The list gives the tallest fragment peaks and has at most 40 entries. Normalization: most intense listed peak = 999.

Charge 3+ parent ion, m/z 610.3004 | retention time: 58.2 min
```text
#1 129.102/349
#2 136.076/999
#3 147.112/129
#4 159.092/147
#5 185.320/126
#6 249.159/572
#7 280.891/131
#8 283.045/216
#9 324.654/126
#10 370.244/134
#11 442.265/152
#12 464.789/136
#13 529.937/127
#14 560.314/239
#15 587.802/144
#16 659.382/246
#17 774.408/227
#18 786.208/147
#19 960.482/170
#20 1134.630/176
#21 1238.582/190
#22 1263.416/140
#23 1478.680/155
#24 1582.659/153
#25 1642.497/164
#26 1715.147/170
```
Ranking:
- YLADKYDWDVGEARK	0.90
PTMs: none | Chemical formula: C83H121N21O26 | Monoisotopic mass: 1827.8792 Da | Precursor error: +0.1 ppm | Cleavages seen: 6 of 14 | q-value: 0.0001 | Protein: Elongation factor 2 (EEF2, A0A671UK57) | Location: 636-650 | Protein's organism: Sparus aurata | Order not fixed by the main ion series: Y1-K5, Y6-D7, G11-R14
Matched peaks:
| m/z | ion |
|---|---|
| 129.102 | y1-H2O |
| 136.076 | Imm-Y |
| 147.112 | y1 |
| 159.092 | Imm-W |
| 249.159 | a2 |
| 560.314 | y5 |
| 659.382 | y6 |
| 774.408 | y7 |
| 960.482 | y8 |
| 1238.582 | y10 |

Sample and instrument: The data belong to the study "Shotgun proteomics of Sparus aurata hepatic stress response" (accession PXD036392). Organism: Sparus aurata. Experimental condition: material: liver; trial: overcrowding; time: 54 days. Proteolytic enzyme: trypsin. Spectra were acquired on Q Exactive.